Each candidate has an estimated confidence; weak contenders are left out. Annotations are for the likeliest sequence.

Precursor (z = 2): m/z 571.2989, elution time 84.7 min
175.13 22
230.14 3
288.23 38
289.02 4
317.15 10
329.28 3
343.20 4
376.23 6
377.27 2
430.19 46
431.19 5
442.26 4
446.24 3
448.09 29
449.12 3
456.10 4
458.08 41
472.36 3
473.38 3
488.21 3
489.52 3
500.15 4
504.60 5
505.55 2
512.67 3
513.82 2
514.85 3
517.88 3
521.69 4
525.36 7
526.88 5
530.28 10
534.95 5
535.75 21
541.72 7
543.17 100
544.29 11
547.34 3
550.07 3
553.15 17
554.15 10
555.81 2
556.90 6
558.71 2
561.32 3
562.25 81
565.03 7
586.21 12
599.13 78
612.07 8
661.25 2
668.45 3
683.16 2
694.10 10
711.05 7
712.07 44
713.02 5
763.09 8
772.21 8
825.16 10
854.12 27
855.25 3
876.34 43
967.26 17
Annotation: [(175.13, "y(1)"), (288.23, "y(2)"), (317.15, "b(1)"), (430.19, "b(2)"), (448.09, "y(3)"), (449.12, "y(3) M+1"), (543.17, "b(3)"), (544.29, "b(3) M+1"), (562.25, "prec-18(2+)"), (599.13, "y(4)"), (694.10, "b(4)"), (712.07, "y(5)"), (713.02, "y(5) M+1"), (825.16, "y(6)"), (854.12, "b(5)"), (855.25, "b(5) M+1"), (967.26, "b(6)")]
Likeliest peptide: (tmt)-SILC(triox)C(cam)LR (85%)
Modifications: a TMT 6/10/11-plex tag on the N-terminus, trioxidation on C4 and carbamidomethylation on C5; Molecular formula: C43[13C]4H85N12[15N]O15S2; Calculated monoisotopic mass: 1140.5834 Da; Bond coverage: 6 of 6; Neutral mass: 1140.583 Da

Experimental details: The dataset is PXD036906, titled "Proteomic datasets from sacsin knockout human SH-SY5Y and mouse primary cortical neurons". Organism(s): Mus musculus. enzyme=trypsin. The peptide ions were fragmented by CID. Fragment tolerance: 0.5 m/z.